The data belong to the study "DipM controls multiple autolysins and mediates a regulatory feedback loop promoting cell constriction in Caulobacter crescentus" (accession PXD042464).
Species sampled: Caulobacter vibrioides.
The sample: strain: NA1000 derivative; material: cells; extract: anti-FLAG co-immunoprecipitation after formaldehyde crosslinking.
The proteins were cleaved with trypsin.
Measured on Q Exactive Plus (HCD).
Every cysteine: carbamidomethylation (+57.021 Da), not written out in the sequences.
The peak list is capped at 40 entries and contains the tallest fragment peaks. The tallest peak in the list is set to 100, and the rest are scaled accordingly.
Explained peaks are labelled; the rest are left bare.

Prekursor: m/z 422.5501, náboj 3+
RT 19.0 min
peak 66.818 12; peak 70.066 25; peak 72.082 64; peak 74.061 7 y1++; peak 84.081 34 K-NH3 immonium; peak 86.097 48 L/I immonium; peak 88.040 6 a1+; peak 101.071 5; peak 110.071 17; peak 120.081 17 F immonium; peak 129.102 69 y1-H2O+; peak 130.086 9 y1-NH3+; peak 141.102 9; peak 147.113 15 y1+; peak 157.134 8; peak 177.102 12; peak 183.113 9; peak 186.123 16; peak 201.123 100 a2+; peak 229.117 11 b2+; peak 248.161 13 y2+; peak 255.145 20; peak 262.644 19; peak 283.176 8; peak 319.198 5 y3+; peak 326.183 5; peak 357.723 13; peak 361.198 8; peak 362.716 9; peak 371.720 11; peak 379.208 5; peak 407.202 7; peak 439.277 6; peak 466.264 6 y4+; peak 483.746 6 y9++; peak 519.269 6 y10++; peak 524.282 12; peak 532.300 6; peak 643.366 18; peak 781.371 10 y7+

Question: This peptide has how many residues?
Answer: 12 amino acid residues.

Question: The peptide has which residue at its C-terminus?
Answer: The residue is lysine (K).

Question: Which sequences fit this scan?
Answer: DLAGKDAEFATK - 99%

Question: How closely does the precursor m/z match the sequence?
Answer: The calculated m/z equals 422.5506; accordingly, the error equals -1.2 ppm.